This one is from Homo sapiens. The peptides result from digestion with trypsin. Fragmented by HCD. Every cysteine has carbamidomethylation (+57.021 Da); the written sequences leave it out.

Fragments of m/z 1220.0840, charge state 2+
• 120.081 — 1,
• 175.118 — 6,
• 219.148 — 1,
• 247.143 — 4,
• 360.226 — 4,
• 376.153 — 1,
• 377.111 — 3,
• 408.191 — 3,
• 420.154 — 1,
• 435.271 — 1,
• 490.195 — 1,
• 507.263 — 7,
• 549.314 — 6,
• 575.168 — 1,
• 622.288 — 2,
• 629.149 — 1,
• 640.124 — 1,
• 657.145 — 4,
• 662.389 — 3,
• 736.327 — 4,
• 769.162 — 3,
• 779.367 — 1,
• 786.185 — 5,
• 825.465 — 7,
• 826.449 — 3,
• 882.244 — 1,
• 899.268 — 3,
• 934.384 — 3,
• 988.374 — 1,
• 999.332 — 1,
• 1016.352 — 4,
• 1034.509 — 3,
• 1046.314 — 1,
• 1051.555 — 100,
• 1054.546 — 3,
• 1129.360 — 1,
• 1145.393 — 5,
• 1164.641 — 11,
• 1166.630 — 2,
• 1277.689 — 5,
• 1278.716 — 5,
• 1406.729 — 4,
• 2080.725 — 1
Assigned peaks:
120.08 imm F
175.12 y1
435.27 y3
549.31 y4
825.47 y6
1051.56 y8
1164.64 y9
Best candidate: [Acetyl]-DLIMDNCEELIPEYLNFIR
Reliability: good
Molecular formula: C108H167N25O35S2 | Calculated monoisotopic mass: 2438.1498 Da | Precursor error: +1.5 ppm | Matched intensity: 58% | Source protein: Putative heat shock protein HSP 90-alpha A4 (HSP90AA4P, Q58FG1) | Position in protein: 172-190 | Taxon: Homo sapiens | Precursor neutral mass: 2438.153 Da